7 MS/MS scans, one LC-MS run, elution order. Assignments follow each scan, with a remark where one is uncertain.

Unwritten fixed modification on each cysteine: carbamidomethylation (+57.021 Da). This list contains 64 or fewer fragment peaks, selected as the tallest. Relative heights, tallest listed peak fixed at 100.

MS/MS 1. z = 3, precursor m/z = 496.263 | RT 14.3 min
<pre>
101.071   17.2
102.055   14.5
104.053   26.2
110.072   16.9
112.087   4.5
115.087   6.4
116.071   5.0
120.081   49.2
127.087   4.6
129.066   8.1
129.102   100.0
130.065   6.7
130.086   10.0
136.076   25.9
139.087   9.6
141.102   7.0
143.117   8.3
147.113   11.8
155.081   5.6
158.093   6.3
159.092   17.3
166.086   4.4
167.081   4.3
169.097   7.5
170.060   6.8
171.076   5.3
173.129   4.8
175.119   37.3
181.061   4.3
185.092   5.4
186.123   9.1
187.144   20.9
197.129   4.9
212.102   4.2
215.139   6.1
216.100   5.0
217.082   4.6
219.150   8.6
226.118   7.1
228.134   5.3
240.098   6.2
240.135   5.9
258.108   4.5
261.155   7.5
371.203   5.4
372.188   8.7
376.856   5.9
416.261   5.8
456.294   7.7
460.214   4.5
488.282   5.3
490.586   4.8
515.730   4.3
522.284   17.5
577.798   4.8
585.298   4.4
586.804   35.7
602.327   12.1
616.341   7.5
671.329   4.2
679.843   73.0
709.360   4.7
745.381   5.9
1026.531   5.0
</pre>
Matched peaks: imm Q = 101.07, imm E = 102.06, imm R-NH3 = 112.09, b2^2 = 158.09, imm W = 159.09, y1 = 175.12, y3 = 416.26, parent-NH3^3 = 490.59, y9^2 = 522.28, y10-H2O^2 = 577.80, y10^2 = 586.80, y5 = 616.34, y11-NH3^2 = 671.33, y11^2 = 679.84, y6 = 745.38, y9-NH3 = 1026.53
First choice: KWEAAREAEQLR [0.99]
Monoisotopic mass: 1485.7688 Da

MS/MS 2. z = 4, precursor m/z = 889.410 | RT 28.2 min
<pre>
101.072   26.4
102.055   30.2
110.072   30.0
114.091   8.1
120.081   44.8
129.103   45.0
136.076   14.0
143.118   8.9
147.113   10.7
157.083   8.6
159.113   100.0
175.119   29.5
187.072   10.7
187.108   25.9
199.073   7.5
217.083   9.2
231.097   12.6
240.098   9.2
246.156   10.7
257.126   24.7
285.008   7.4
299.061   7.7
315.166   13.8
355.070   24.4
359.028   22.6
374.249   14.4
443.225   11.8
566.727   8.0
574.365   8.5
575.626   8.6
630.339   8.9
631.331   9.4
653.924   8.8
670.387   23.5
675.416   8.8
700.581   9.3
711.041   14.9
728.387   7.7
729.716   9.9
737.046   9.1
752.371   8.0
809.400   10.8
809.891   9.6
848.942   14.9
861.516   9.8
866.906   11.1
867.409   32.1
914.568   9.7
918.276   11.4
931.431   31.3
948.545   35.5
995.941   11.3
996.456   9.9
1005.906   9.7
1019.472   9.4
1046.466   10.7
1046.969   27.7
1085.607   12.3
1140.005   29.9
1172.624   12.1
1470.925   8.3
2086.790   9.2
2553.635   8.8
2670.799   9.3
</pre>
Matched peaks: imm Q = 101.07, imm E = 102.06, imm H = 110.07, imm F = 120.08, a2 = 159.11, y1 = 175.12, internal EG = 187.07, b2 = 187.11, internal SE-H2O = 199.07, internal SE = 217.08, internal ET = 231.10, y2 = 246.16, internal QQ = 257.13, b3 = 315.17, y3 = 374.25, b4 = 443.23, y5 = 574.37, y12^2 = 630.34, b6 = 670.39, y6 = 675.42, y15^2 = 809.40, y8 = 861.52, y16^2 = 866.91, y16^2 M+1 = 867.41, y17^2 = 931.43, y9 = 948.55, y18^2 = 995.94, y19^2 = 1046.47, y19^2 M+1 = 1046.97, y10 = 1085.61, y11 = 1172.62
First choice: SVQQKVNFSEEGETEEDDQDSSHSSVTTVKAR selected as M+1 [0.70] or SVQQKVNFSEEGETEEDDQ(deam)DSSHSSVTTVKAR [0.15]
Source protein: Torsin-1A-interacting protein 1 (TOR1AIP1, Q5JTV8)

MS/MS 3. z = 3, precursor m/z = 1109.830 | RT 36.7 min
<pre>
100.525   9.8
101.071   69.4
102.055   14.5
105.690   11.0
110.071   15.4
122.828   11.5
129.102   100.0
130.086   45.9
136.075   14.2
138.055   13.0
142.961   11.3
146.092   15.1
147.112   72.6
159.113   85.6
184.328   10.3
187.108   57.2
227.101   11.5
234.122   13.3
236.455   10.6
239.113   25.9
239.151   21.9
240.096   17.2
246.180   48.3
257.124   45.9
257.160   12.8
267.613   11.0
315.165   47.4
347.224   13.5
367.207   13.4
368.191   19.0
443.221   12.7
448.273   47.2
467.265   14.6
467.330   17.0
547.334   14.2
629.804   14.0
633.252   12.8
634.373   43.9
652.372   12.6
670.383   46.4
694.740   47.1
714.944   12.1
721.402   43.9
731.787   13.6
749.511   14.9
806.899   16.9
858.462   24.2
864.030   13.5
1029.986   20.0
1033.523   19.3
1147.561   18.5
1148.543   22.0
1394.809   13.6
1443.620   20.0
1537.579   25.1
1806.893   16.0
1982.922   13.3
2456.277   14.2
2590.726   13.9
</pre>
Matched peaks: imm Q = 101.07, imm E = 102.06, imm H = 110.07, y1-H2O = 129.10, y1-NH3 = 130.09, y1 = 147.11, a2 = 159.11, b2 = 187.11, y2 = 246.18, internal QQ = 257.12, internal QK = 257.16, b3 = 315.17, y3 = 347.22, b4 = 443.22, y4 = 448.27, y5 = 547.33, b11-H2O^2 = 629.80, y6 = 634.37, b6-H2O = 652.37, b6 = 670.38, y7 = 721.40, y8 = 858.46, b10 = 1147.56
First choice: SVQQKVNFSEEGETEEDDQDSSHSSVTTVK selected as M+1 [0.70] or SVQQKVN(deam)FSEEGETEEDDQDSSHSSVTTVK [0.15]
Source protein: Torsin-1A-interacting protein 1 (TOR1AIP1, Q5JTV8)

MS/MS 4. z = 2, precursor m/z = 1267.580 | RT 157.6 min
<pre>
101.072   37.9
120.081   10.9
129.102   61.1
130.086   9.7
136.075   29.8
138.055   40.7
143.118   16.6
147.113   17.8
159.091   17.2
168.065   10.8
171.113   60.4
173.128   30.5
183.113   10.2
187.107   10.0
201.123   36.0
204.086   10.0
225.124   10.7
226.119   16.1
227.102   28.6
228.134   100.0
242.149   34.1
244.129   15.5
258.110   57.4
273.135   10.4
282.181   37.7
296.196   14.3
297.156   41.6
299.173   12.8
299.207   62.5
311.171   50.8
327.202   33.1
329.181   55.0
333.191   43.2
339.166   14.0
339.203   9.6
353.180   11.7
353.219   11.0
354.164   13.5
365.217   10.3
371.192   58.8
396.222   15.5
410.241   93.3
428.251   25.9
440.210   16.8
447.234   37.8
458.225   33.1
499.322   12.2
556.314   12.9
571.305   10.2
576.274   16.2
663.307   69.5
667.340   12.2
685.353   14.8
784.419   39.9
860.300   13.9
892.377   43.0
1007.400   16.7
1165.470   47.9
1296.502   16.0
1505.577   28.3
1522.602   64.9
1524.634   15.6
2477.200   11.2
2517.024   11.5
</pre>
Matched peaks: imm Q = 101.07, y1-H2O = 129.10, y1-NH3 = 130.09, a2 = 143.12, y1 = 147.11, imm W = 159.09, b2 = 171.11, internal GVS-H2O = 226.12, b3 = 228.13, internal GVS = 244.13, a4 = 299.21, internal SLQ-H2O = 311.17, b4 = 327.20, internal SLQ = 329.18, y2 = 333.19, internal LQE-H2O = 353.18, internal LQE = 371.19, b5-H2O = 396.22, internal VSLQ = 428.25, y3 = 447.23, internal SLQE = 458.23, y4 = 576.27, y5 = 663.31, b8 = 784.42, y7 = 892.38, y8 = 1007.40, y10 = 1165.47, y11 = 1296.50, y13-NH3 = 1505.58, y13 = 1522.60
First choice: VAGVSLQELNPEMGTDNDSENWK selected as M+1 [0.90]
Monoisotopic mass: 2532.1438 Da
Source protein: L-lactate dehydrogenase B chain (LDHB, P07195)

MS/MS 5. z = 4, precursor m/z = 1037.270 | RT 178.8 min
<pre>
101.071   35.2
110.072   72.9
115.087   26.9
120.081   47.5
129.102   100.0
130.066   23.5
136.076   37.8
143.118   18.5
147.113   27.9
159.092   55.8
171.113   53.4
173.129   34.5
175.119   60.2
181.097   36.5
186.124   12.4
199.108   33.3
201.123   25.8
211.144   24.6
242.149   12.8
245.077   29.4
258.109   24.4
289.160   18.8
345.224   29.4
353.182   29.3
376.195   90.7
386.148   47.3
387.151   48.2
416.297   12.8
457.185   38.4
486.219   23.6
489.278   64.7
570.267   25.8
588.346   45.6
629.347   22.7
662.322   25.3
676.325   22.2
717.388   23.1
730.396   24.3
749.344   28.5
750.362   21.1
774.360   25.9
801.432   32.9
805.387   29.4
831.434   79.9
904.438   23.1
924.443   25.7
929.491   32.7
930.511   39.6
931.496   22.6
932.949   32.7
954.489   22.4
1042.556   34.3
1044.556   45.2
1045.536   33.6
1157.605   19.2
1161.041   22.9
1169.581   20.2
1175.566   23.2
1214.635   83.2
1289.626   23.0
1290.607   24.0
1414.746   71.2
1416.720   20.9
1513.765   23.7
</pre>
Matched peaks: imm Q = 101.07, imm H = 110.07, imm F = 120.08, a2 = 171.11, y1 = 175.12, b2-H2O = 181.10, b2 = 199.11, y3 = 345.22, internal PPSA = 353.18, internal PCQ = 386.15, internal APCQ = 457.19, internal PCQAL = 570.27, y5 = 629.35, y6 = 730.40, y7 = 801.43, b18^2 = 904.44, y8 = 929.49, y10 = 1157.61, y22^2 = 1169.58, y11 = 1214.64, y13 = 1414.75
First choice: PTPPSAPQEATEGSKVTEPSAPCQALVSIGDLQATFHGIR selected as M+1 [0.85]
Monoisotopic mass: 4144.0535 Da
Source protein: Serine/threonine-protein phosphatase 6 regulatory subunit 1 (PPP6R1, Q9UPN7)

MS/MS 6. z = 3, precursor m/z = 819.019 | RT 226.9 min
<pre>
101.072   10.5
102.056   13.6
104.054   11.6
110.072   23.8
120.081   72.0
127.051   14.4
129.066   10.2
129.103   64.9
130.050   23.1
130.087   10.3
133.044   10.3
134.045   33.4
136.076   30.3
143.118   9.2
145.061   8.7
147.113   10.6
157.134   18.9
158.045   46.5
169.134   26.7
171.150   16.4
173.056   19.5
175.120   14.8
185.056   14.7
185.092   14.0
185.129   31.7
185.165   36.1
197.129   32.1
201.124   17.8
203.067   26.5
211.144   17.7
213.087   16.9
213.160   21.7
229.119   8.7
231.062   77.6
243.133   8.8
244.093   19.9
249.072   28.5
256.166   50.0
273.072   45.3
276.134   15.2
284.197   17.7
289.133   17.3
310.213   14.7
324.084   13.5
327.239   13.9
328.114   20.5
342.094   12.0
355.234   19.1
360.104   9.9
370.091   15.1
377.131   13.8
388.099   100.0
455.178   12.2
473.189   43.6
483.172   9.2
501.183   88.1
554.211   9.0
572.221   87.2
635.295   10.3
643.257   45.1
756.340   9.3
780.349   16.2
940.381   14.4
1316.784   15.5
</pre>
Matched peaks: internal AG-CO = 101.07, imm M = 104.05, imm F = 120.08, internal GS-H2O = 127.05, internal AG = 129.07, a1 = 130.05, imm C(cam) = 133.04, y1 = 134.05, internal GS = 145.06, internal IA-CO = 157.13, b1 = 158.05, internal GD = 173.06, internal IA = 185.13, internal LV-CO = 185.17, internal DI-CO = 201.12, internal LV = 213.16, internal DI = 229.12, y2-H2O = 231.06, internal AGD = 244.09, y2 = 249.07, internal IAA = 256.17, b2 = 273.07, internal AGF = 276.13, internal ALV = 284.20, internal CK = 289.13, internal AALV = 355.23, a3 = 360.10, b3-H2O = 370.09, y4 = 377.13, b3 = 388.10, a4 = 473.19, b4-H2O = 483.17, b4 = 501.18, b5-H2O = 554.21, b5 = 572.22, b6 = 643.26, b7 = 756.34, y8 = 780.35, y9 = 940.38
First choice: (ac)-DDDIAALVVDNGSGMCKAGFAGDD [0.99]
Monoisotopic mass: 2454.0315 Da
Source protein: Actin, cytoplasmic 1 (ACTB, P60709)

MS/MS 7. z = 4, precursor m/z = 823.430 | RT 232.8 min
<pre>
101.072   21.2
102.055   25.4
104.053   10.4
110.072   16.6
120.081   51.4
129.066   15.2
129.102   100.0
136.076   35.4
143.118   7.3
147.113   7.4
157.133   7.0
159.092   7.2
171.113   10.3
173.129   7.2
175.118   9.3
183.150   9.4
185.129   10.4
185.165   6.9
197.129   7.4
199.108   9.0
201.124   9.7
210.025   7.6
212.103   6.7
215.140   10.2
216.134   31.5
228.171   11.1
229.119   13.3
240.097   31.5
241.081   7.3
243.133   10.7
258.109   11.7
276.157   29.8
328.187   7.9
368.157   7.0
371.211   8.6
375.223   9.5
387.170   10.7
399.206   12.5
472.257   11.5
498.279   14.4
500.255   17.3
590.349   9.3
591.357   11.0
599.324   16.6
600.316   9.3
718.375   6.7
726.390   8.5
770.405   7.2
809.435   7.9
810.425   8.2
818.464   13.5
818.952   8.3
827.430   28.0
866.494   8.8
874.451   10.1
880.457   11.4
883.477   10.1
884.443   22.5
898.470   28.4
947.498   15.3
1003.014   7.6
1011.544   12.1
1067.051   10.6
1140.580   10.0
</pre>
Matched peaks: imm Q = 101.07, imm E = 102.06, imm M = 104.05, imm Y = 136.08, a2 = 171.11, b2 = 199.11, y2 = 276.16, internal VLD = 328.19, y3 = 375.22, b4 = 387.17, internal PMGI = 399.21, a5 = 472.26, b5 = 500.26, y5 = 590.35, y5 M+1 = 591.36, b6 = 599.32, b8-H2O = 809.44, y14^2 = 818.46, b8 = 827.43, y7 = 866.49, y15-NH3^2 = 874.45, b9-H2O = 880.46, b9 = 898.47, y16^2 = 947.50, y17-NH3^2 = 1003.01, b10 = 1011.54, y18-NH3^2 = 1067.05, b11 = 1140.58
First choice: TPMGIVLDALEQQEEGINRLTDYISKVKE selected as M+1 [0.85]
Monoisotopic mass: 3288.6912 Da
Source protein: PRA1 family protein 3 (ARL6IP5, O75915)

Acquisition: The sample is from Homo sapiens. Sample conditions: material: peripheral blood mononuclear cells; treatment: untreated control; extract: cytoplasmic proteins; method: LC-MS/MS, Q Exactive. These are HCD spectra.